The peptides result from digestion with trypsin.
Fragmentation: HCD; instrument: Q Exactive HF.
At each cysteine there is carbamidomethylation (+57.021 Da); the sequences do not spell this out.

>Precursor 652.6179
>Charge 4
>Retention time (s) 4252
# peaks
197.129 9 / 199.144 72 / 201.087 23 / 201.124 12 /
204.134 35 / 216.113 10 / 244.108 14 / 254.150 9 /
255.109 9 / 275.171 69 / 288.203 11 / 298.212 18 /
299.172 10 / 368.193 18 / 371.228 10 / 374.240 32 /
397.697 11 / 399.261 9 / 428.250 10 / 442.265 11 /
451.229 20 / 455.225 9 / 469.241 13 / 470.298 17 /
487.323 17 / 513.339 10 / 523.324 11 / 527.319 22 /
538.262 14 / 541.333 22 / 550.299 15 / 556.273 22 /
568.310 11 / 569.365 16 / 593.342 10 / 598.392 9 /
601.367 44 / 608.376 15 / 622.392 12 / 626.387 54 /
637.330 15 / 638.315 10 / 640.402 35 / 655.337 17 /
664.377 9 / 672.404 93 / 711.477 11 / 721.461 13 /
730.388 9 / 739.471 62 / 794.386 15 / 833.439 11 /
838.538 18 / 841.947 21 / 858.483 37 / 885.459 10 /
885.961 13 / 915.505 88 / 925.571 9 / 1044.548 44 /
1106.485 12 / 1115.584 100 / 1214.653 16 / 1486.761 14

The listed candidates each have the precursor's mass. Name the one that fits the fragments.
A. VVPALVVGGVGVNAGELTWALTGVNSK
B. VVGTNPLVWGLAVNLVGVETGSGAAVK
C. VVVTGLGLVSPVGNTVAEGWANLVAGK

Answer: C (VVVTGLGLVSPVGNTVAEGWANLVAGK). Tally of matched b and y ions: 1 for A, 2 for B and 22 for C.

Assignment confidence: very high
Peaks accounted for:
1115.584: y11
672.404: y7
915.505: y9
199.144: b2
275.171: y3
739.471: b8
626.387: b7
1044.548: y10
601.367: y6
858.483: y8
204.134: y2
374.240: y4
201.087: int AE
841.947: y17^2+
368.193: int PVGN
298.212: b3
838.538: b9
487.323: y5
470.298: y5-NH3
569.365: b6
1214.653: y12
608.376: b7-H2O
244.108: int GW
1486.761: y15
469.241: int PVGNT
721.461: b8-H2O
885.961: y18^2+ M+1
201.124: int VT
711.477: a8
568.310: int PVGNTV
833.439: y17-NH3^2+
371.228: int VTGL
885.459: y18^2+
216.113: int GW-CO
299.172: int ANL
197.129: int PV
598.392: a7
399.261: b4
254.150: int PVG
925.571: b10